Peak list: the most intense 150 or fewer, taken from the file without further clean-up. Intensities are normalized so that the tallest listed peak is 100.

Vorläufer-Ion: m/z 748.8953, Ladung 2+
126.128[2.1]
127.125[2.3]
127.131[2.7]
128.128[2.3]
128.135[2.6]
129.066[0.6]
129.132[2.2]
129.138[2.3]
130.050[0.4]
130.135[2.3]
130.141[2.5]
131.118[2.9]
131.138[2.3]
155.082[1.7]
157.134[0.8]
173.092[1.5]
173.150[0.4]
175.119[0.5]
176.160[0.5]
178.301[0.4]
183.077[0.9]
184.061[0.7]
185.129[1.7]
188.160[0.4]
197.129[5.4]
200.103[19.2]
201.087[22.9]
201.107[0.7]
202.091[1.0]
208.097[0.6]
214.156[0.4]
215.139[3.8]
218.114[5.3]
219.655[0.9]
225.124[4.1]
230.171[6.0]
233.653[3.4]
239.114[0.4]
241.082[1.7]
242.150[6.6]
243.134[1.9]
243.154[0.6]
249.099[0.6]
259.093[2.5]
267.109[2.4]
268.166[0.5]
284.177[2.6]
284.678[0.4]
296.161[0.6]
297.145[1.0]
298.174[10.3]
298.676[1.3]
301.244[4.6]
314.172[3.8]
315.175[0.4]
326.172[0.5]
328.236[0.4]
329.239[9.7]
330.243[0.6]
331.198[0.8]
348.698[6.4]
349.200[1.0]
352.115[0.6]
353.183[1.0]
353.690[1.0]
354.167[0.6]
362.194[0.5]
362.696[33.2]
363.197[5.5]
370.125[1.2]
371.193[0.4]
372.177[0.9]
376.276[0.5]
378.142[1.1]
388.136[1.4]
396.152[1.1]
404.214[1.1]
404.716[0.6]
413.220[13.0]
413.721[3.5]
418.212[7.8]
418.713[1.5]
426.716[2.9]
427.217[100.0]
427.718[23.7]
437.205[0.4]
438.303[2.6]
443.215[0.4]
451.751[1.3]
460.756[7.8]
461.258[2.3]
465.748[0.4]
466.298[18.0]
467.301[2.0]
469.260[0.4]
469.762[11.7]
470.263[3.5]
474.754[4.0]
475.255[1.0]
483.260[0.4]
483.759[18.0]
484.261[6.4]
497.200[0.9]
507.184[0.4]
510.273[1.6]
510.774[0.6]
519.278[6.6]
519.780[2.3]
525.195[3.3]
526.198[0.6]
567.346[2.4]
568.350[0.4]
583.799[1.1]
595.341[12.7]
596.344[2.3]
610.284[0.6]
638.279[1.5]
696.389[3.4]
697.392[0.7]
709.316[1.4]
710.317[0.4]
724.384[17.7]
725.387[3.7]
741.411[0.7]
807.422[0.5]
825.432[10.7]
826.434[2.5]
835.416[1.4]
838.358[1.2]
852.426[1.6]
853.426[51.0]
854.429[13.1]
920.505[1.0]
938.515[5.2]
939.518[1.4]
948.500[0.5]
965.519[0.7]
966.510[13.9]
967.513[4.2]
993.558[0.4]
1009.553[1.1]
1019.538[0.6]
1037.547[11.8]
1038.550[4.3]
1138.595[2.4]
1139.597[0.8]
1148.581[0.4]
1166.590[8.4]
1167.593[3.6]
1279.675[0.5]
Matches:
1) [TMT6plex]-VHEEEIAELQA - 99%
Modifications: a TMT 6/10/11-plex tag on the N-terminus | Calculated monoisotopic mass: 1495.7721 Da | Precursor error: +2.6 ppm | Matched intensity: 78% | Backbone bonds with an ion: 9 of 10 | Source protein: Neurofilament light polypeptide (Nefl, P08551) | Observed mass: 1495.776 Da
Peak assignments: 218.114: y2 +QA | 331.198: y3 +L | 329.239: b1 +[TMT6plex]-V | 466.298: b2 +H | 595.341: b3 +E | 724.384: b4 +E | 853.426: b5 +E | 427.217: b5 2+ | 966.510: b6 +I | 483.759: b6 2+ | 1037.547: b7 +A | 519.278: b7 2+ | 1166.590: b8 +E | 583.799: b8 2+ | 1279.675: b9 +L | 200.103: y2-H2O | 201.087: y2-NH3 | 314.172: y3-NH3 | 443.215: y4-NH3 | 835.416: b5-H2O | 418.212: b5-H2O 2+ | 948.500: b6-H2O | 474.754: b6-H2O 2+ | 1019.538: b7-H2O | 510.273: b7-H2O 2+ | 1148.581: b8-H2O | 301.244: a1 | 438.303: a2 | 567.346: a3 | 696.389: a4 | 825.432: a5 | 938.515: a6 | 1009.553: a7 | 1138.595: a8 | 157.134: IA-CO internal | 185.129: IA internal | 214.156: LQ-CO internal | 215.139: EI-CO internal | 225.124: EI-H2O internal | 239.114: HE-CO internal | 241.082: EE-H2O internal | 242.150: LQ internal | 243.134: EI internal | 249.099: HE-H2O internal | 259.093: EE internal | 267.109: HE internal | 353.183: ELQ-H2O internal | 354.167: EEI-H2O internal | 370.125: EEE-H2O internal | 371.193: ELQ internal | 372.177: EEI internal | 378.142: HEE-H2O internal | 388.136: EEE internal | 396.152: HEE internal | 525.195: HEEE internal | 230.171: whole tag | 126.128: tag reporter | 127.125: tag reporter | 127.131: tag reporter | 128.128: tag reporter | 128.135: tag reporter | 129.132: tag reporter | 129.138: tag reporter | 130.135: tag reporter | 130.141: tag reporter | 131.138: tag reporter | 201.107: y2-H2O isotope | 202.091: y2-NH3 isotope | 243.154: LQ internal isotope | 315.175: y3-NH3 isotope | 330.243: b1 isotope | 418.713: b5-H2O 2+ isotope | 427.718: b5 2+ isotope | 467.301: b2 isotope | 475.255: b6-H2O 2+ isotope | 484.261: b6 2+ isotope | 510.774: b7-H2O 2+ isotope | 519.780: b7 2+ isotope | 526.198: HEEE internal isotope | 568.350: a3 isotope | 596.344: b3 isotope | 697.392: a4 isotope | 725.387: b4 isotope | 826.434: a5 isotope | 854.429: b5 isotope | 939.518: a6 isotope | 967.513: b6 isotope | 1038.550: b7 isotope | 1139.597: a8 isotope | 1167.593: b8 isotope

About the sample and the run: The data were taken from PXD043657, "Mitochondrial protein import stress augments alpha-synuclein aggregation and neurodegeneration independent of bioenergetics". Sampled organism(s): Mus musculus. Sample conditions: material: spinal cord, Triton X-100 insoluble fraction; extract: 0.5% Triton X-100 insoluble fraction. Digestion of the proteins employed trypsin. MS used: Orbitrap Fusion Lumos.